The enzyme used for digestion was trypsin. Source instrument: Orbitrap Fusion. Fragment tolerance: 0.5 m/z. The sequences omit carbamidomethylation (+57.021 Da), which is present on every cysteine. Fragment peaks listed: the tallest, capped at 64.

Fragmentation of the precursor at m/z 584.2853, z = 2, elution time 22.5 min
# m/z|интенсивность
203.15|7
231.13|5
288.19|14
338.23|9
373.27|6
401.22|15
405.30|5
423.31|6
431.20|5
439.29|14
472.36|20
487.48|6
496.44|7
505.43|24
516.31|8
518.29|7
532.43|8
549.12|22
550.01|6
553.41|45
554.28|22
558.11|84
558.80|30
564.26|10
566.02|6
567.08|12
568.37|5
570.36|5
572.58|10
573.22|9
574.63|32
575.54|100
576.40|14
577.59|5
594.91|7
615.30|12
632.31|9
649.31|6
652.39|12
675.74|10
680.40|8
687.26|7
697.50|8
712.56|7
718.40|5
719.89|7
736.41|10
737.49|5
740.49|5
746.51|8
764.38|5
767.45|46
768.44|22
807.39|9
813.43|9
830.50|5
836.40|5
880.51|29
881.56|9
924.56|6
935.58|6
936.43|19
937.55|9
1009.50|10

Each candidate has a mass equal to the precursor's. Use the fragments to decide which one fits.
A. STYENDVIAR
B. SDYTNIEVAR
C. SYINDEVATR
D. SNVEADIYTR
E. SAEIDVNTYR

E, i.e. SAEIDVNTYR.

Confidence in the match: confident
Peak annotations: 338.23 -> y2 +YR; 439.29 -> y3 +T; 553.41 -> y4 +N; 652.39 -> y5 +V; 767.45 -> y6 +D; 880.51 -> y7 +I; 1009.50 -> y8 +E; 505.43 -> y8(2+); 288.19 -> b3 +SAE; 401.22 -> b4 +I; 516.31 -> b5 +D; 615.30 -> b6 +V; 830.50 -> b8 +NT; 813.43 -> b8-NH3; 373.27 -> a4; 575.54 -> precursor-H2O(2+); 554.28 -> y4 M+1; 768.44 -> y6 M+1; 881.56 -> y7 M+1